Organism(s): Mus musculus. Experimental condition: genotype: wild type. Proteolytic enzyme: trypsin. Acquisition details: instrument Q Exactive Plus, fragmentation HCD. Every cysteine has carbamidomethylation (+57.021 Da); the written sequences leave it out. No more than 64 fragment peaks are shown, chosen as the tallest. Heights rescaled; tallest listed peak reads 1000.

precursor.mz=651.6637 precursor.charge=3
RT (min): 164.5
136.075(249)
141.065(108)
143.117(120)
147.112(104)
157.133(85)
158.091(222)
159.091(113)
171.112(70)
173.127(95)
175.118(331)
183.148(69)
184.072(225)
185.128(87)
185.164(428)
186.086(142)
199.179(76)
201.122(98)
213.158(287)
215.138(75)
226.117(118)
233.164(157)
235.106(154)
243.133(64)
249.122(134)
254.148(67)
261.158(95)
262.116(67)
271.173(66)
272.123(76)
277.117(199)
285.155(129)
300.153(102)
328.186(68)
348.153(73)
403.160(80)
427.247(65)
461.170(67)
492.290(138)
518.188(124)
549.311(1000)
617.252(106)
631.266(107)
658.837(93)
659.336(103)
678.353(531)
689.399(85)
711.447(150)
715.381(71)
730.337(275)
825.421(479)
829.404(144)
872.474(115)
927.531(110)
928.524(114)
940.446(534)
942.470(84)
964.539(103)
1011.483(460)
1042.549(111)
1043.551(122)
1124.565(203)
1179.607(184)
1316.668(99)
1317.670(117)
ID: VLVDMDGVLADFEGGFLR (0.99)
Formula: C88H137N21O27S
Calculated mass: 1951.9713 Da
Precursor error: -1.1 ppm
Matched intensity: 60%
Bonds covered: 10 of 17
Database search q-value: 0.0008
Organism: Mus musculus
Neutral mass: 1951.969 Da
Order taken from the database: V1-L2, V3-G7, G15-L17
Annotation: y5 at 549.311, y8 at 940.446, y6 at 678.353, y7 at 825.421, y9 at 1011.483, a2 at 185.164, y1 at 175.118, b2 at 213.158, b7 at 730.337, y1-17 at 158.091, y10 at 1124.565, internal FE at 277.117, internal FL-28 at 233.164, b8 at 829.404, y4 at 492.290, internal FE-28 at 249.122, internal LAD at 300.153, internal FL at 261.158, internal LA at 185.128, internal LA-28 at 157.133, internal MDGV at 403.160, internal DGV at 272.123, internal LVD at 328.186, internal GGF at 262.116, internal VDMD at 461.170, y2-17 at 271.173
Likely interfering peptide: NAVLFEAISLIIHHDSEPNLLVR, 4+, precursor 650.86. Ions: b2 at 186.086, b3 at 285.155, y6 at 711.447, y9 at 1042.549, y10 at 1179.607, y11 at 1316.668